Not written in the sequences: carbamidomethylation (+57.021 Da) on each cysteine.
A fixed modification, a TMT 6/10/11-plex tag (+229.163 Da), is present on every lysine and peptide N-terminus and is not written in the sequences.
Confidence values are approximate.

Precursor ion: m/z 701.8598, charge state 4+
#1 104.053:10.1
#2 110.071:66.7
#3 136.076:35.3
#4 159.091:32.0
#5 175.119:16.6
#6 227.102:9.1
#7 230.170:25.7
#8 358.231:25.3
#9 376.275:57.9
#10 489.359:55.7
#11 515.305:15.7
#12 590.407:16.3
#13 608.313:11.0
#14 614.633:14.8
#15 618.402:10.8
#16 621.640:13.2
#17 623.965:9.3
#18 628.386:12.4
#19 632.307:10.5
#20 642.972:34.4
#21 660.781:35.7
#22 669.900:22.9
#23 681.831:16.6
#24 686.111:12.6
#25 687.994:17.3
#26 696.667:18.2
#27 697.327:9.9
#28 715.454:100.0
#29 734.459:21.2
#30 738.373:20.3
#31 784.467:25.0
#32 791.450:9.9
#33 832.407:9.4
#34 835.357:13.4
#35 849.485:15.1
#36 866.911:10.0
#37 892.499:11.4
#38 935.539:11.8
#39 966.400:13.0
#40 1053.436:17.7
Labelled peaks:
376.28,y1
489.36,y2
618.40,y3
715.45,y4
358.23,y4²⁺
935.54,y6
515.31,b3
628.39,b4
791.45,b5
892.50,b6
608.31,b9²⁺
681.83,b10²⁺
738.37,b11²⁺
866.91,b13²⁺
623.97,b14³⁺
642.97,b15³⁺
697.33,b16³⁺
227.10,int(PE)
104.05,imm M
110.07,imm H
136.08,imm Y
230.17,intact tag
Suggested sequence: GIDIYTHGEM[Oxidation]IPCHGYPELK
Posterior probability: 0.99
Could also be: -
Chemical formula: C120[13C]8H196N28[15N]2O36S2 | Precursor error: +0.8 ppm | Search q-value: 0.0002 | Neutral mass: 2803.410 Da | Order taken from the database: G1-D3, H7-E9, P12-C13

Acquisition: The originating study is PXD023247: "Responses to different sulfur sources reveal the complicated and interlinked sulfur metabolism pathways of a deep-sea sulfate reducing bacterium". Taxon: Oceanidesulfovibrio marinus. Experimental condition: run type: fraction series; strain: CS1; material: cells. Digestion protease: trypsin. Setup: Q Exactive Plus, HCD.